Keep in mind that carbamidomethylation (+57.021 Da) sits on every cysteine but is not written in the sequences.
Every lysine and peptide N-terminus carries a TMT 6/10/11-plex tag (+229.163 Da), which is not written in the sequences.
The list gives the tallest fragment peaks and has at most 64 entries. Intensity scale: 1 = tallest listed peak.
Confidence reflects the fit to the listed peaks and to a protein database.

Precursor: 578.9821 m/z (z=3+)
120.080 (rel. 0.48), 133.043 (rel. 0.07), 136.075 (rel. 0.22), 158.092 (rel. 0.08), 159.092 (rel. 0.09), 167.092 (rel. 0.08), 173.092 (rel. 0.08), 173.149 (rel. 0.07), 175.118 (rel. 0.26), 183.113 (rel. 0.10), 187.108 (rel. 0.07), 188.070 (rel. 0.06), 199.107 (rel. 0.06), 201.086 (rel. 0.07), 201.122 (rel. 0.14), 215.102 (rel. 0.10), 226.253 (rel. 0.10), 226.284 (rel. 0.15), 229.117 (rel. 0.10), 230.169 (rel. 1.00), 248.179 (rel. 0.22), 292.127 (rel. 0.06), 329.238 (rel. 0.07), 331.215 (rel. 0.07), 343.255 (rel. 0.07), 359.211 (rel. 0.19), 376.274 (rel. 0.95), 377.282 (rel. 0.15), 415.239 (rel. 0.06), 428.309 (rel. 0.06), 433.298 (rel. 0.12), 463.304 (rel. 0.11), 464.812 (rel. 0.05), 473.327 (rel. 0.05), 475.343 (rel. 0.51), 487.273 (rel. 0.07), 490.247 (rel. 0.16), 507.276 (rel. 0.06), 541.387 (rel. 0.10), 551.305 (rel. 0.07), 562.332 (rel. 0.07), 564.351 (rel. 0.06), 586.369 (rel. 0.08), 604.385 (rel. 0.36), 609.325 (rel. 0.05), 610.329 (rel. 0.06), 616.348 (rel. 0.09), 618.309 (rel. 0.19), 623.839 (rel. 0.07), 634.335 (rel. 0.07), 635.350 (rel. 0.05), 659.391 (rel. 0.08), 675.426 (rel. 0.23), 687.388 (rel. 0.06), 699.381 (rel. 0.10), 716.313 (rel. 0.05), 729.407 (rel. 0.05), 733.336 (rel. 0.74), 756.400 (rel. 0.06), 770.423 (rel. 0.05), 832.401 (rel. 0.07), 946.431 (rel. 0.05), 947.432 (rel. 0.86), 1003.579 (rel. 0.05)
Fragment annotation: {"y1 +K": 376.274, "y2 +V": 475.343, "y3 +E": 604.385, "y4 +A": 675.426, "b1 +E": 359.211, "b2 +M": 490.247, "b3 +Q": 618.309, "b4 +D": 733.336, "b5 +V": 832.401, "b6 +D": 947.432, "y3-H2O": 586.369, "b4-NH3": 716.313, "a1": 331.215, "internal AE-CO": 173.092, "internal DV-CO": 187.108, "internal AE": 201.086, "internal DL-CO": 201.122, "internal DV": 215.102, "internal DL": 229.117, "whole tag": 230.169}
Peptide candidates: {"EMQDVDLAEVK": 0.99}
Modifications: only the fixed ones
Chemical formula: C69[13C]8H129N15[15N]2O25S
Mass error: -1.8 ppm
Matched intensity: 59%
Bonds covered: 10 of 10
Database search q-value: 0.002
Source protein: Protein NDRG1 (NDRG1, Q92597)
Protein positions: 4-14
Neutral mass: 1733.924 Da
Order not fixed by the main ion series: none

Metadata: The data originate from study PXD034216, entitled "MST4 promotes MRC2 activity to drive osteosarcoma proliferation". The sample is from Homo sapiens. Sample conditions: strain: SaOS-2; material: osteosarcoma cells; tmt mix: MST4 overexpression and empty vector control, three replicates each. Enzymatic digestion was performed using trypsin. MS2 spectra: HCD, acquired on Orbitrap Fusion.